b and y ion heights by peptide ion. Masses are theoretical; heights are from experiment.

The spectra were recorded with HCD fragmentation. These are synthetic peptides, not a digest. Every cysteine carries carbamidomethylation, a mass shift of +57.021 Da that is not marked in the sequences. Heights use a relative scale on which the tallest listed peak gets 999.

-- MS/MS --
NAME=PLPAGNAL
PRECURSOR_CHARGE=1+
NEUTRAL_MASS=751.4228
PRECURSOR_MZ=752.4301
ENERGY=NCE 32
| Peak | m/z | intensité | attribution |
| :-: | :-: | :-: | :-: |
| 1 | 203.139 | 20 | y2 |
| 2 | 211.144 | 120 | b2 |
| 3 | 308.197 | 40 | b3 |
| 4 | 317.182 | 20 | y3 |
| 5 | 379.234 | 50 | b4 |
| 6 | 436.255 | 40 | b5 |
| 7 | 542.293 | 999 | y6 |
| 8 | 550.298 | 20 | b6 |
| 9 | 621.336 | 50 | b7 |
| 10 | 655.377 | 80 | y7 |

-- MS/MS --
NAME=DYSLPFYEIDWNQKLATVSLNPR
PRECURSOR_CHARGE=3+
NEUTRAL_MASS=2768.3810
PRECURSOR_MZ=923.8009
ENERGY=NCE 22
| Peak | m/z | intensité | attribution |
| :-: | :-: | :-: | :-: |
| 1 | 272.172 | 11 | y2 |
| 2 | 279.098 | 92 | b2 |
| 3 | 366.130 | 195 | b3 |
| 4 | 386.215 | 23 | y3 |
| 5 | 479.214 | 80 | b4 |
| 6 | 499.299 | 23 | y4 |
| 7 | 586.331 | 57 | y5 |
| 8 | 670.886 | 23 | y12²⁺ |
| 9 | 685.399 | 34 | y6 |
| 10 | 763.926 | 23 | y13²⁺ |
| 11 | 786.447 | 69 | y7 |
| 12 | 821.439 | 46 | y14²⁺ |
| 13 | 857.484 | 46 | y8 |
| 14 | 877.981 | 34 | y15²⁺ |
| 15 | 886.398 | 11 | b7 |
| 16 | 942.502 | 57 | y16²⁺ |
| 17 | 956.959 | 11 | b15²⁺ |
| 18 | 992.478 | 23 | b16²⁺ |
| 19 | 1024.034 | 46 | y17²⁺ |
| 20 | 1097.568 | 34 | y18²⁺ |
| 21 | 1146.095 | 999 | y19²⁺ |
| 22 | 1202.637 | 34 | y20²⁺ |
| 23 | 1246.153 | 80 | y21²⁺ |

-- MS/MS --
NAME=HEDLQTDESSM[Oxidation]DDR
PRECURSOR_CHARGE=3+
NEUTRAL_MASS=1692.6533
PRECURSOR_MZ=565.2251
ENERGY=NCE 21
| Peak | m/z | intensité | attribution |
| :-: | :-: | :-: | :-: |
| 1 | 175.119 | 97 | y1 |
| 2 | 248.114 | 28 | b4²⁺ |
| 3 | 267.109 | 28 | b2 |
| 4 | 276.608 | 42 | y4²⁺ |
| 5 | 290.146 | 125 | y2 |
| 6 | 312.143 | 486 | b5²⁺ |
| 7 | 320.124 | 236 | y5²⁺ |
| 8 | 362.667 | 208 | b6²⁺ |
| 9 | 363.640 | 291 | y6²⁺ |
| 10 | 382.136 | 69 | b3 |
| 11 | 405.173 | 208 | y3 |
| 12 | 420.180 | 83 | b7²⁺ |
| 13 | 428.161 | 83 | y7²⁺ |
| 14 | 484.701 | 222 | b8²⁺ |
| 15 | 485.675 | 83 | y8²⁺ |
| 16 | 495.220 | 333 | b4 |
| 17 | 528.217 | 153 | b9²⁺ |
| 18 | 536.198 | 264 | y9²⁺ |
| 19 | 552.208 | 305 | y4 |
| 20 | 623.278 | 916 | b5 |
| 21 | 639.240 | 666 | y5 |
| 22 | 724.326 | 264 | b6 |
| 23 | 726.272 | 999 | y6 |
| 24 | 839.353 | 375 | b7 |
| 25 | 855.315 | 500 | y7 |
| 26 | 968.396 | 305 | b8 |
| 27 | 970.342 | 278 | y8 |
| 28 | 1055.428 | 83 | b9 |
| 29 | 1071.390 | 180 | y9 |

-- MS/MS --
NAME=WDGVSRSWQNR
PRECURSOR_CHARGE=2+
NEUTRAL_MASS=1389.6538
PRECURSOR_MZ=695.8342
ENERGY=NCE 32
| Peak | m/z | intensité | attribution |
| :-: | :-: | :-: | :-: |
| 1 | 175.119 | 110 | y1 |
| 2 | 289.162 | 10 | y2 |
| 3 | 302.114 | 30 | b2 |
| 4 | 359.135 | 40 | b3 |
| 5 | 417.220 | 20 | y3 |
| 6 | 545.281 | 999 | y9²⁺ |
| 7 | 602.794 | 10 | y10²⁺ |
| 8 | 603.300 | 30 | y4 |
| 9 | 690.332 | 70 | y5 |
| 10 | 974.448 | 10 | b8 |
| 11 | 1102.506 | 30 | b9 |
| 12 | 1216.549 | 30 | b10 |

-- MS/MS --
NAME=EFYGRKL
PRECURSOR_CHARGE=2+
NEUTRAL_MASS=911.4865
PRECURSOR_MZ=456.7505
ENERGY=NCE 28
| Peak | m/z | intensité | attribution |
| :-: | :-: | :-: | :-: |
| 1 | 132.102 | 30 | y1 |
| 2 | 237.163 | 20 | y4²⁺ |
| 3 | 260.197 | 30 | y2 |
| 4 | 277.118 | 120 | b2 |
| 5 | 318.695 | 310 | y5²⁺ |
| 6 | 391.203 | 330 | b6²⁺ |
| 7 | 392.229 | 190 | y6²⁺ |
| 8 | 416.298 | 30 | y3 |
| 9 | 473.319 | 559 | y4 |
| 10 | 636.383 | 999 | y5 |
| 11 | 653.304 | 30 | b5 |
| 12 | 781.399 | 100 | b6 |
| 13 | 783.451 | 70 | y6 |

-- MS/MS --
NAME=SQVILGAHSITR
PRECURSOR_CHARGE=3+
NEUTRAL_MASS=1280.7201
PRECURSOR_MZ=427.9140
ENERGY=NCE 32
| Peak | m/z | intensité | attribution |
| :-: | :-: | :-: | :-: |
| 1 | 175.119 | 280 | y1 |
| 2 | 216.098 | 909 | b2 |
| 3 | 276.167 | 70 | y2 |
| 4 | 307.174 | 460 | y5²⁺ |
| 5 | 315.166 | 120 | b3 |
| 6 | 342.693 | 120 | y6²⁺ |
| 7 | 371.204 | 529 | y7²⁺ |
| 8 | 389.251 | 110 | y3 |
| 9 | 427.746 | 999 | y8²⁺ |
| 10 | 476.283 | 539 | y4 |
| 11 | 484.288 | 250 | y9²⁺ |
| 12 | 533.822 | 90 | y10²⁺ |
| 13 | 613.342 | 340 | y5 |
| 14 | 684.379 | 150 | y6 |
| 15 | 741.400 | 989 | y7 |
| 16 | 854.484 | 739 | y8 |
| 17 | 967.568 | 60 | y9 |